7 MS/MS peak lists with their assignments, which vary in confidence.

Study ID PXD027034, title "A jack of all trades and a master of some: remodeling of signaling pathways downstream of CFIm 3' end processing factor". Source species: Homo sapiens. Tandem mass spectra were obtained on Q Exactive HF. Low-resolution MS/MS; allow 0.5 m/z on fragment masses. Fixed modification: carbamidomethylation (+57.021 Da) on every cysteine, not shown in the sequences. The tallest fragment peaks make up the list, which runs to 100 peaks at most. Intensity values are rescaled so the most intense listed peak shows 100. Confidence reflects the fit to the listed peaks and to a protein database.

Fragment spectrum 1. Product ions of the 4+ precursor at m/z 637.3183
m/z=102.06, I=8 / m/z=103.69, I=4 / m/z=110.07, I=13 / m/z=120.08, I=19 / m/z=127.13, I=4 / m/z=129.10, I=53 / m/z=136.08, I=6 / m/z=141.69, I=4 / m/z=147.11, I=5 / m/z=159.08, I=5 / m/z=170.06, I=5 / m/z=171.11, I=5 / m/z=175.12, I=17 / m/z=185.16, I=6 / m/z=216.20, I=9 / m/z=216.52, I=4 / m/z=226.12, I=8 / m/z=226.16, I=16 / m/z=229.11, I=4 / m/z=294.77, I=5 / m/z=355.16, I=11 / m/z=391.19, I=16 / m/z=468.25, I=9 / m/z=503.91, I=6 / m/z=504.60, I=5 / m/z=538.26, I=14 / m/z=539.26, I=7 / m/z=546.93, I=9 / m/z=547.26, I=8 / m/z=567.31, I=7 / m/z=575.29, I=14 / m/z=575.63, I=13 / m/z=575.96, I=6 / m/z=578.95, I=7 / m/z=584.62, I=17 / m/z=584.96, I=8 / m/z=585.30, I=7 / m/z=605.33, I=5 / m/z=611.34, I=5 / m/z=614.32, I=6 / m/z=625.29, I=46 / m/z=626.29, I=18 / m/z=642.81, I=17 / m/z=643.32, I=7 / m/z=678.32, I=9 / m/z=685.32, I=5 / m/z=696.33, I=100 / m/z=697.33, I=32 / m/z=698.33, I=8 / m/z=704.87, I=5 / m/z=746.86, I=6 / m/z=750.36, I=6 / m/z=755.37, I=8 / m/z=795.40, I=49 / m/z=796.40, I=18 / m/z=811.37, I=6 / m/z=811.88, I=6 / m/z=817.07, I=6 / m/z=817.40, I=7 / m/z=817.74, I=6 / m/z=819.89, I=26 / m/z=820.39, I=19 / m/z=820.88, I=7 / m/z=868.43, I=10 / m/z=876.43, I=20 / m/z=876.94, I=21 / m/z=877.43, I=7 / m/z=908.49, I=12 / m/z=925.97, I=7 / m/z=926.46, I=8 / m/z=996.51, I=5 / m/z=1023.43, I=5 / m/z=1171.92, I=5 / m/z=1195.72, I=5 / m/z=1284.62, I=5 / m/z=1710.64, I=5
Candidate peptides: no reliable match

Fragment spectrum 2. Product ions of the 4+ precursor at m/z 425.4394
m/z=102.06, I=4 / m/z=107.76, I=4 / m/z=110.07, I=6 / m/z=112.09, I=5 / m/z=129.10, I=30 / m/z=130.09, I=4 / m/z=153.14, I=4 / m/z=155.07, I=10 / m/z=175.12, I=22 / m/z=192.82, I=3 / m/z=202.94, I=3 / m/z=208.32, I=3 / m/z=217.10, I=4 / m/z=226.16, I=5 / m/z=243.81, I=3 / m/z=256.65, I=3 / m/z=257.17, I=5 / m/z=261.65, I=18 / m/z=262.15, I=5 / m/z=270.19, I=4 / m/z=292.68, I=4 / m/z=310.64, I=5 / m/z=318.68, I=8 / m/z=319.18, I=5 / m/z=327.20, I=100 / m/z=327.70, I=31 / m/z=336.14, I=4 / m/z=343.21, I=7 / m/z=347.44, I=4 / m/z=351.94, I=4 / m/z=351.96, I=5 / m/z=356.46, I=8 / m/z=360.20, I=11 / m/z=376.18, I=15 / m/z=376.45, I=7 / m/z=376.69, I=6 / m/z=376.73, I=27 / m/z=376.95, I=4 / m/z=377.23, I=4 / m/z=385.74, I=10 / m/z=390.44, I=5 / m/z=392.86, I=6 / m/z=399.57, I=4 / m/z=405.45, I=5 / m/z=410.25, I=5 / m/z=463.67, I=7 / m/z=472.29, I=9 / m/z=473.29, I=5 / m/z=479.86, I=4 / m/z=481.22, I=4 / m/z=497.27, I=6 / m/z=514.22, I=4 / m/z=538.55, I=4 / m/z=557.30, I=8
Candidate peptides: unassigned

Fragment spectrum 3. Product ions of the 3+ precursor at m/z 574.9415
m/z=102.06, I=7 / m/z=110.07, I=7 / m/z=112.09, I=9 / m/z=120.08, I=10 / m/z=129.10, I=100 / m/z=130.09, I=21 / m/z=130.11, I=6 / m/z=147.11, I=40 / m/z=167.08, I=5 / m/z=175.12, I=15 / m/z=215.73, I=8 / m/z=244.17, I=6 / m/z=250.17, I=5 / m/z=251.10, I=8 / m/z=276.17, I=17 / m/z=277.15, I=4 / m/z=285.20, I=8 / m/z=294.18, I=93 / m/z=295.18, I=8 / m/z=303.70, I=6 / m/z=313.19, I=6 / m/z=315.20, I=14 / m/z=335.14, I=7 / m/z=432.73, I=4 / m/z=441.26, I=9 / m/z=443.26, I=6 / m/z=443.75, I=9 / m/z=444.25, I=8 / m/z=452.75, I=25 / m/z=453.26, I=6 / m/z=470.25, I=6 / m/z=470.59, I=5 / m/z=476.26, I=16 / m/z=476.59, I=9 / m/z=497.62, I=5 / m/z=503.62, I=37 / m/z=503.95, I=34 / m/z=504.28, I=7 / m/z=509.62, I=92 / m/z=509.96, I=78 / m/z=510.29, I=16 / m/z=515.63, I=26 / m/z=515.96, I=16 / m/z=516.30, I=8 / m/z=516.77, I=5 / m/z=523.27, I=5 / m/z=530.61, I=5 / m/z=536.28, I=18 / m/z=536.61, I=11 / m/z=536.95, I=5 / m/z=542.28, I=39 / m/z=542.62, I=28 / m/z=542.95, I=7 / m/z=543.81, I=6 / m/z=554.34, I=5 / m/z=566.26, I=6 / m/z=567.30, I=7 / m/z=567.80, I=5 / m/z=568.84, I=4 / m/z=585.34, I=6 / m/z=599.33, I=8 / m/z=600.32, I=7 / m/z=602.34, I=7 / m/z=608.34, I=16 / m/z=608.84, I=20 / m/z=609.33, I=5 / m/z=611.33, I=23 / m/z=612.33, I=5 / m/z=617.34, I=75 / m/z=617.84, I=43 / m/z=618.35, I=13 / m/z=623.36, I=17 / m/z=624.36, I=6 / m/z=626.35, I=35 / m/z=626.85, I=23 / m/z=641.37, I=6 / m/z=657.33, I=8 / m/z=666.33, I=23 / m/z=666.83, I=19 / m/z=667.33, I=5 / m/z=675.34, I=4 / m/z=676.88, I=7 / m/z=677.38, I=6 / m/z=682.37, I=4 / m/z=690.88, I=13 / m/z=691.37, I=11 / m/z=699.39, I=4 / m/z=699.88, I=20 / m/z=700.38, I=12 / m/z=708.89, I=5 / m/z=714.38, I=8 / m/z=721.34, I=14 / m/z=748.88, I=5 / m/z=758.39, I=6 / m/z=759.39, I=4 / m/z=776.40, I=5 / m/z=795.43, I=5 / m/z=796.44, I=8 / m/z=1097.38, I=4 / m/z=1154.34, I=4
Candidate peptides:
* KELFS[Phospho]NLHTPAEEK | speculative, 30%
* KELFSNLHT[Phospho]PAEEK | speculative, 20%
* PDIPSS[Phospho]KVQSQAEEK | speculative, 15%
Ions assigned, assuming the first: 147.11 -> y1 | 276.17 -> y2 | 476.26 -> y4 | 676.88 -> y11^2 | 129.10 -> y1-18 | 554.34 -> y10-98^2 | 748.88 -> y13-98^2 | 294.18 -> b5-98^2 | 476.59 -> b8-98^2 | 675.34 -> b12-98^2 | 542.28 -> prec-98^3 | 110.07 -> H immonium | 120.08 -> F immonium

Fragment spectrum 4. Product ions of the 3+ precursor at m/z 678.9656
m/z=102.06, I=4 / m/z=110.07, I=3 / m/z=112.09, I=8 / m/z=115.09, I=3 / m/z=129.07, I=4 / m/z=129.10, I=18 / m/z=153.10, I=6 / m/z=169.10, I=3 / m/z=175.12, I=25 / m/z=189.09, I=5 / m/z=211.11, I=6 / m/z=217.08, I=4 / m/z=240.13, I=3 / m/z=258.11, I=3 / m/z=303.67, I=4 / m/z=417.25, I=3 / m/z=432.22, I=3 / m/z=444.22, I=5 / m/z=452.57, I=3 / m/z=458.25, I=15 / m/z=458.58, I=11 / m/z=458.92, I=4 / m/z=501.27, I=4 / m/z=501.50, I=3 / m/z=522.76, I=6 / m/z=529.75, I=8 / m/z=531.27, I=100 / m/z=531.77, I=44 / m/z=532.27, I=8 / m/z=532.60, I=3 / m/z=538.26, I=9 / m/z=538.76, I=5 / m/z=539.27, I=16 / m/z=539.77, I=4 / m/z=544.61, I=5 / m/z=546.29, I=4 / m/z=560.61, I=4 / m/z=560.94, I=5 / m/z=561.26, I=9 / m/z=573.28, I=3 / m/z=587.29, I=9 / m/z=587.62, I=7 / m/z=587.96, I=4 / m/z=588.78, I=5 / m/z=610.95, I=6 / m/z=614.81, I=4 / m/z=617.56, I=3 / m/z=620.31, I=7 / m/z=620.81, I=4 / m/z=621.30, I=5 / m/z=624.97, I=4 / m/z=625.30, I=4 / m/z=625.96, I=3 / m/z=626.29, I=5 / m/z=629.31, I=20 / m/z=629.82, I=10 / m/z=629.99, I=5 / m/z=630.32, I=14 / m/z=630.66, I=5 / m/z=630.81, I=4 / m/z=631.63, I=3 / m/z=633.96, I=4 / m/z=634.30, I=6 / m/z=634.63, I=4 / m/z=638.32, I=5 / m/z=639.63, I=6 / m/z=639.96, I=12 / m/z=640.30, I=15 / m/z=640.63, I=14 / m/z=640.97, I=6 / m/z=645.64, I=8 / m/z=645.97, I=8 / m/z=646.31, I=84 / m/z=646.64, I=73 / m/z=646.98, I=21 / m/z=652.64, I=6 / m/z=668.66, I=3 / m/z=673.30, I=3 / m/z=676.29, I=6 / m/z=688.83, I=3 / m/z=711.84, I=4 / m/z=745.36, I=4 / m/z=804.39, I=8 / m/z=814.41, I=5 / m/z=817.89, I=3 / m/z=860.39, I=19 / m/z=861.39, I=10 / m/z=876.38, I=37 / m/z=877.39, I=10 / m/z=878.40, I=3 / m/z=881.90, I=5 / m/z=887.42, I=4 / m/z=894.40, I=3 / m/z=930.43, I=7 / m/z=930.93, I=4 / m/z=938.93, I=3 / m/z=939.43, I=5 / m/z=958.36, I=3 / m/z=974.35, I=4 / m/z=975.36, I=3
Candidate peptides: no confident match

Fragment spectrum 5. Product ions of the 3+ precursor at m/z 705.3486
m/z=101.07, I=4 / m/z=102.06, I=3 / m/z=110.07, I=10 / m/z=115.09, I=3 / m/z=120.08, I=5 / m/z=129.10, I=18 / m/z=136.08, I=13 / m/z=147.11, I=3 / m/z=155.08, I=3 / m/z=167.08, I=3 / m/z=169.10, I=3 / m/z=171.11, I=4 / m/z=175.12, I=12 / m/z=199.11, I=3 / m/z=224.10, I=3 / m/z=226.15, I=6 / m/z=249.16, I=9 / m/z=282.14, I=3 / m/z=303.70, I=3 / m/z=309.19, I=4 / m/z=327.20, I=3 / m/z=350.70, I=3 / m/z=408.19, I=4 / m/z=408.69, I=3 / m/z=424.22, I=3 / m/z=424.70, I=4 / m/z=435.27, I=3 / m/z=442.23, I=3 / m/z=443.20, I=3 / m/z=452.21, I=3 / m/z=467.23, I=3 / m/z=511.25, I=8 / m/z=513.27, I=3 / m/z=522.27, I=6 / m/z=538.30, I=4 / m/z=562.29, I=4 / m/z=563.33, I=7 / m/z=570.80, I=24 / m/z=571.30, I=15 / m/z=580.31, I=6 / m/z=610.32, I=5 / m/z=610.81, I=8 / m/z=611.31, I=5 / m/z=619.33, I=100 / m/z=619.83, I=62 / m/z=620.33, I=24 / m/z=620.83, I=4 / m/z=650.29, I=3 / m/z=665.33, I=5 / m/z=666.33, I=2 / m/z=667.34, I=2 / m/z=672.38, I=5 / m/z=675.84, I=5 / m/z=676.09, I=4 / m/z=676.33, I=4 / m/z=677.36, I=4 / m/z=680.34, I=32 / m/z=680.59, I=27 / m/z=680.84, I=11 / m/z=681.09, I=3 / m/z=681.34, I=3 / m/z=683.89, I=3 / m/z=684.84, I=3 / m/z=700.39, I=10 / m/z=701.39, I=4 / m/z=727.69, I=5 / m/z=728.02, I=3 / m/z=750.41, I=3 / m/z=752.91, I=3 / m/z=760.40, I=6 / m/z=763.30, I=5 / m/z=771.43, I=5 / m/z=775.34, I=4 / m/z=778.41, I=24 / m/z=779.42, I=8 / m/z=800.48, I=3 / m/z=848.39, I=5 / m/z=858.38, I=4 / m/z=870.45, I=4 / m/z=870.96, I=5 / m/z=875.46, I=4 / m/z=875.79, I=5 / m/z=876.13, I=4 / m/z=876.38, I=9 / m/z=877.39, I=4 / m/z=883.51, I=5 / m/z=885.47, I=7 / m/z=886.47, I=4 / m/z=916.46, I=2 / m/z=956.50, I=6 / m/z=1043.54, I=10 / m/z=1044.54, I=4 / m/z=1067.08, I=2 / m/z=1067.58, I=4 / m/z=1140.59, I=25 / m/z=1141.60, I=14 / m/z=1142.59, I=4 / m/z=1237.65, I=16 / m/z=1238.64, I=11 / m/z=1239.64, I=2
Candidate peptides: none found

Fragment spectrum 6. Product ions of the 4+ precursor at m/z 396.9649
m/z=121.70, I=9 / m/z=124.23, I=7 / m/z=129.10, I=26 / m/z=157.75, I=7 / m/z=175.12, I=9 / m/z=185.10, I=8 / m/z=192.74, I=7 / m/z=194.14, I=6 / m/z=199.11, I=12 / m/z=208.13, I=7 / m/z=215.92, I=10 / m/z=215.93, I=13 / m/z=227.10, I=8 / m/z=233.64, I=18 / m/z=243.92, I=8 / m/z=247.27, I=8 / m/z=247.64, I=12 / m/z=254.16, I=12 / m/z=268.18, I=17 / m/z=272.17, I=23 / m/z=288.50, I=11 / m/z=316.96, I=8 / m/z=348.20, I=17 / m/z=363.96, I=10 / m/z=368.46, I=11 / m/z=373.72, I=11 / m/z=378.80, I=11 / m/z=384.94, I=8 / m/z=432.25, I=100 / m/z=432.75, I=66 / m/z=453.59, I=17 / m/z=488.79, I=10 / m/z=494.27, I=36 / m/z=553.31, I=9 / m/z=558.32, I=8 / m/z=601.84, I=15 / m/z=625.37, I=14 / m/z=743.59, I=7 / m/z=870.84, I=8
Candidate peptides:
* KRPELPRAPST[Phospho]PR | good, 85%
* KRPELPRAPS[Phospho]TPR | speculative, 15%
The peaks do not settle the modification site.
Chemical formula: C65H114N23O21P; Intensity explained: 35%
Ions assigned, assuming the first: 175.12 -> y1 | 272.17 -> y2 | 227.10 -> y3^2 | 432.75 -> y7^2 | 316.96 -> b8^3 | 254.16 -> y2-18 | 488.79 -> y9-98^2 | 553.31 -> y10-98^2 | 601.84 -> y11-98^2 | 268.18 -> b2-17 | 494.27 -> b4-17

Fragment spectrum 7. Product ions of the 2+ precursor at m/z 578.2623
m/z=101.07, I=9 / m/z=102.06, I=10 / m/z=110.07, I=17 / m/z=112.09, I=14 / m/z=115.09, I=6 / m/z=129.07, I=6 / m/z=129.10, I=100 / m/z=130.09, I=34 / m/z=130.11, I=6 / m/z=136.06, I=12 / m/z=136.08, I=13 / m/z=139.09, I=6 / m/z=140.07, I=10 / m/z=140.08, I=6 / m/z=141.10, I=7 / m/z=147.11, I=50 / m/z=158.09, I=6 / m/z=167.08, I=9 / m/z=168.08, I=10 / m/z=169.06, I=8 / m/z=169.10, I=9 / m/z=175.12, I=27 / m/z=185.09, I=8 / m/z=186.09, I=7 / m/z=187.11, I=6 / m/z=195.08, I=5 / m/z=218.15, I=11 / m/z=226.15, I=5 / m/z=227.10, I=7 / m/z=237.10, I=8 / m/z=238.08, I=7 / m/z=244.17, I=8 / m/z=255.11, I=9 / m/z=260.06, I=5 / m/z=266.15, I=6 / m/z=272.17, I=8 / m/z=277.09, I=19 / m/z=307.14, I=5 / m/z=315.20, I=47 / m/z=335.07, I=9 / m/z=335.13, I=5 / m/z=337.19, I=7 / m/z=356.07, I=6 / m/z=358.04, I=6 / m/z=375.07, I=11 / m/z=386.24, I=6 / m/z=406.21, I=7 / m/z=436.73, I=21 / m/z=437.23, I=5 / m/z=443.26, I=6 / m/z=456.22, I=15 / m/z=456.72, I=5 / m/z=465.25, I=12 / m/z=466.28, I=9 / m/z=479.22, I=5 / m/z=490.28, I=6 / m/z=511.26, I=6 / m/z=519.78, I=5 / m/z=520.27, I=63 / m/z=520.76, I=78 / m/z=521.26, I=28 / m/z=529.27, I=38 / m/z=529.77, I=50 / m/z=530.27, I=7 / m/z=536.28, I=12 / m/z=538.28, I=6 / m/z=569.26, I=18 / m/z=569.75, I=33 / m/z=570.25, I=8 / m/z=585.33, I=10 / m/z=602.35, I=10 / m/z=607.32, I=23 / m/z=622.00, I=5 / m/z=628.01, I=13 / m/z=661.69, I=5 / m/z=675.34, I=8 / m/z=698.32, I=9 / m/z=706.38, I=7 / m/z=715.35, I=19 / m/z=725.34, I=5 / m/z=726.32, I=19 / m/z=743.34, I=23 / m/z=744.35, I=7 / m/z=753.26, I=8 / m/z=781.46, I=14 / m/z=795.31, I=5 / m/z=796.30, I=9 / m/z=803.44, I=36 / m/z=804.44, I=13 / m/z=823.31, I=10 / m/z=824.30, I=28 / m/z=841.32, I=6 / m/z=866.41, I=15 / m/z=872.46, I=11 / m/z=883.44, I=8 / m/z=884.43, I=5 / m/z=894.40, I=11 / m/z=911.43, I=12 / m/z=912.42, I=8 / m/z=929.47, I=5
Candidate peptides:
* RENQNTVS[Phospho]K | firm, 98%
Chemical formula: C42H75N16O20P; Intensity explained: 24%
Ions assigned: 147.11 -> y1 | 743.34 -> b6 | 315.20 -> y3-98 | 511.26 -> b4-17 | 725.34 -> b6-18 | 726.32 -> b6-17 | 911.43 -> b8-98 | 129.10 -> a1 or y1-18 | 529.27 -> prec-98^2 | 569.26 -> prec-18^2 | 744.35 -> b6 iso1 | 912.42 -> b8-98 iso1